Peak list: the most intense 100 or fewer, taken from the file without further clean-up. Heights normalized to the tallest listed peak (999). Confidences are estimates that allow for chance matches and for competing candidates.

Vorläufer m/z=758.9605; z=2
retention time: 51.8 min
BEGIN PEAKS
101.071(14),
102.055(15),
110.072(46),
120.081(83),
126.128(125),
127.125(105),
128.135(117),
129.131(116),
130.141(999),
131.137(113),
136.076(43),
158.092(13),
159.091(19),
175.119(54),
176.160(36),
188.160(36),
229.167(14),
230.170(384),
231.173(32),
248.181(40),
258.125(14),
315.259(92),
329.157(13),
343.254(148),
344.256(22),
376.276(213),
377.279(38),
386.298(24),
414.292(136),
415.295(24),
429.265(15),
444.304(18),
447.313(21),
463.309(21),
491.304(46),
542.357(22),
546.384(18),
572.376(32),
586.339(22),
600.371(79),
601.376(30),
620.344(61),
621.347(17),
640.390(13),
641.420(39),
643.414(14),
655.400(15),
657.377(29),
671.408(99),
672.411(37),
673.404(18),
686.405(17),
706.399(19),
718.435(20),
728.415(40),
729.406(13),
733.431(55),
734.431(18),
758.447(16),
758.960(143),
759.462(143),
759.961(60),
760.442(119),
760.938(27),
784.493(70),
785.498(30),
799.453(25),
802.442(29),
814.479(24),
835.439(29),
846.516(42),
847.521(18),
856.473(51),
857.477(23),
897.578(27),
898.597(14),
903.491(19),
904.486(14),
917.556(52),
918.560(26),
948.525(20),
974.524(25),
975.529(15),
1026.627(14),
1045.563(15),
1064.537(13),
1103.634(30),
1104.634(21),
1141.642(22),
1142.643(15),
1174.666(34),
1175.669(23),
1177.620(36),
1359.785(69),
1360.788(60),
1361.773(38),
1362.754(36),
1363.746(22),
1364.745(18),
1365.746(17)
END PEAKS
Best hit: [+229.1629]-LAWALIEDK[+229.1629] (prob. 0.99)
Molecular formula: C66[13C]8H119N13[15N]2O18; Calculated mass: 1515.9067 Da; Intensity explained: 72%; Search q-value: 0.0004; From protein: Titin (TTN, Q8WZ42); Position in protein: 29024-29032; Observed mass: 1515.906 Da
Peak labels:
imm. E: 102.06
reporter ion: 126.13
reporter ion: 127.13
reporter ion: 128.14
reporter ion: 129.13
reporter ion: 130.14
reporter ion: 131.14
imm. W: 159.09
tag ion: 230.17
tag ion isotope: 231.17
a(1): 315.26
b(1): 343.25
b(1) isotope: 344.26
y(1): 376.28
y(1) isotope: 377.28
a(2): 386.30
b(2): 414.29
b(2) isotope: 415.30
y(2): 491.30
a(3): 572.38
b(3): 600.37
b(3) isotope: 601.38
y(3): 620.34
y(3) isotope: 621.35
a(4): 643.41
b(4): 671.41
b(4) isotope: 672.41
y(4): 733.43
y(4) isotope: 734.43
prec^2+: 758.96
prec^2+ isotope: 759.46
prec^2+ 2nd isotope: 759.96
b(5): 784.49
b(5) isotope: 785.50
y(5): 846.52
y(5) isotope: 847.52
b(6): 897.58
y(6): 917.56
y(6) isotope: 918.56
b(7): 1026.63
y(7): 1103.63
y(7) isotope: 1104.63
b(8): 1141.64
b(8) isotope: 1142.64
y(8): 1174.67
y(8) isotope: 1175.67

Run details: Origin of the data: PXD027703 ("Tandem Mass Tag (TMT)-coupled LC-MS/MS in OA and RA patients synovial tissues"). Organism: Homo sapiens. Recorded for this sample: run type: fraction series; material: synovial tissue; mixed groups: rheumatoid arthritis pools and osteoarthritis pools; extract: high pH reversed-phase peptide fraction. Peptides were produced with trypsin as the protease. Precursors were fragmented using HCD; instrument: Q Exactive.